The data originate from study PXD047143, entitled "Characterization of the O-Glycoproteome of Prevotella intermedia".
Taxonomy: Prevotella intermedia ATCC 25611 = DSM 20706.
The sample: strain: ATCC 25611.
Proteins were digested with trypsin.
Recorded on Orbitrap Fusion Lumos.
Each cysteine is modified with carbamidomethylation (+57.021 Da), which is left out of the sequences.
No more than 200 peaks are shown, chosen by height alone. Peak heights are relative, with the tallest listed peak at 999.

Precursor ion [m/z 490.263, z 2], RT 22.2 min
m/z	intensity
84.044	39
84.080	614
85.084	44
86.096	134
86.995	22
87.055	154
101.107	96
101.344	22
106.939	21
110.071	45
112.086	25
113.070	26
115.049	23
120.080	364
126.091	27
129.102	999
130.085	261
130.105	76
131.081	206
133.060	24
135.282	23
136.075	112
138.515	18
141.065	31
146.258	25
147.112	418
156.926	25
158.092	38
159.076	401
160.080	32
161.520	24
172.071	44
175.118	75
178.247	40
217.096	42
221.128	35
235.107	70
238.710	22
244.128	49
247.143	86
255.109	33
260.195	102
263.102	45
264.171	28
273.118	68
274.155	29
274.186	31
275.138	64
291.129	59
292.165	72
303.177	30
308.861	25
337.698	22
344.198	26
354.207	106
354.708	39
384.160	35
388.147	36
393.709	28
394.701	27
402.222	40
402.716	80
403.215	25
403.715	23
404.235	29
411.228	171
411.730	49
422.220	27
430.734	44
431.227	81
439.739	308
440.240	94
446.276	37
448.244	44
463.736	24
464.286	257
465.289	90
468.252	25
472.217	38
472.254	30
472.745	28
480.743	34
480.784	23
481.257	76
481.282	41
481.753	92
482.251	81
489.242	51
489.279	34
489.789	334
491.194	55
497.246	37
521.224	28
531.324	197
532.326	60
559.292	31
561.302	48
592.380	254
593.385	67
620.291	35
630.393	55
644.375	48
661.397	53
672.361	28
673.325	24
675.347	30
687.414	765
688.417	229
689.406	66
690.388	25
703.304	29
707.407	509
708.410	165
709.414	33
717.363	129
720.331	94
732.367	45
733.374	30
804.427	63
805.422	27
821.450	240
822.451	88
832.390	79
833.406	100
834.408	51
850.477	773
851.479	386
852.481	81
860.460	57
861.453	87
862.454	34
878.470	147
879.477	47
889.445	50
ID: TGNDKGFLK - 99%
Calculated monoisotopic mass: 978.5134 Da
Backbone bonds with an ion: 7 of 8
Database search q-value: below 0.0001
Precursor neutral mass: 978.511 Da
Ion assignments: immonium K-NH3 84.08, immonium K-NH3 isotope 85.08, immonium L/I 86.10, immonium N 87.06, immonium K 101.11, immonium F 120.08, y1-H2O+ 129.10, y1-NH3+ 130.09, y1-H2O+ isotope 130.11, a2+ 131.08, b2-H2O+ 141.07, y1+ 147.11, b2+ 159.08, b2+ isotope 160.08, int GN 172.07, int DK 244.13, b3-H2O+ 255.11, y2+ 260.20, b3+ 273.12, y6++ 354.21, y6++ isotope 354.71, b4+ 388.15, y7-H2O++ 402.22, y7-NH3++ 402.72, y7-NH3++ isotope 403.22, y7-NH3++ 2nd isotope 403.72, y7++ 411.23, y7++ isotope 411.73, y8-H2O++ 430.73, y8-NH3++ 431.23, y8++ 439.74, y8++ isotope 440.24, y4-H2O+ 446.28, y4+ 464.29, y4+ isotope 465.29, parent-H2O++ 481.26, parent-NH3++ 481.75, parent-NH3++ isotope 482.25, y5+ 592.38, y5+ isotope 593.39, b7-NH3+ 703.30, y6+ 707.41, y6+ isotope 708.41, y6+ 2nd isotope 709.41, b7+ 720.33, y7-NH3+ 804.43, a8+ 805.42, y7+ 821.45, y7+ isotope 822.45, b8+ 833.41, b8+ isotope 834.41, y8-H2O+ 860.46, y8+ 878.47, y8+ isotope 879.48